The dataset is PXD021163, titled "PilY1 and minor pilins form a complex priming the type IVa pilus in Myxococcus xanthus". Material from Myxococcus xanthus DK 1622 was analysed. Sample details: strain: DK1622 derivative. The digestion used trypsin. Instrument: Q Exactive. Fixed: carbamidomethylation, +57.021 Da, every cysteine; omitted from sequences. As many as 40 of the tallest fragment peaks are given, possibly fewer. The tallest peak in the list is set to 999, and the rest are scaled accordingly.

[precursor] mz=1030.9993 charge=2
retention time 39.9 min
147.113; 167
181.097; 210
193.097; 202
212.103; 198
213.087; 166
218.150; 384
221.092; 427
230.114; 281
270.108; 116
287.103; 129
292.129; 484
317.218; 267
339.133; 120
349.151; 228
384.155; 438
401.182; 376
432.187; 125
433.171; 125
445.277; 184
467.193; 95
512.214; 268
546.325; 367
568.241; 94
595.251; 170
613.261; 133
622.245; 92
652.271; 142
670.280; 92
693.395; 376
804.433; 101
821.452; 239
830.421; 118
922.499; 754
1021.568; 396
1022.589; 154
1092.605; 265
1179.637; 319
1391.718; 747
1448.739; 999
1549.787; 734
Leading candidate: YGYQTGPDSAVTQFTQVAK
Confidence in the match: 0.99
Runners-up: none
Modified residues: none
Molecular formula: C92H137N23O31
Calculated mass: 2059.9851 Da
Cleavages seen: 16 of 18
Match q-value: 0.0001
Matched peaks:
ion	m/z
y1 +K	147.113
y2 +A	218.150
y3 +V	317.218
y4 +Q	445.277
y5 +T	546.325
y6 +F	693.395
y7 +Q	821.452
y8 +T	922.499
y9 +V	1021.568
y10 +A	1092.605
y11 +S	1179.637
y13 +PD	1391.718
y14 +G	1448.739
y15 +T	1549.787
b2 +YG	221.092
b3 +Y	384.155
b4 +Q	512.214
b5 +T	613.261
b6 +G	670.280
y7-NH3	804.433
y16-H2O(2+)	830.421
b5-H2O	595.251
b6-H2O	652.271
a2	193.097
internal QT-H2O	212.103
internal PD	213.087
internal QT	230.114
internal GPD	270.108
internal YQ	292.129
internal GYQ	349.151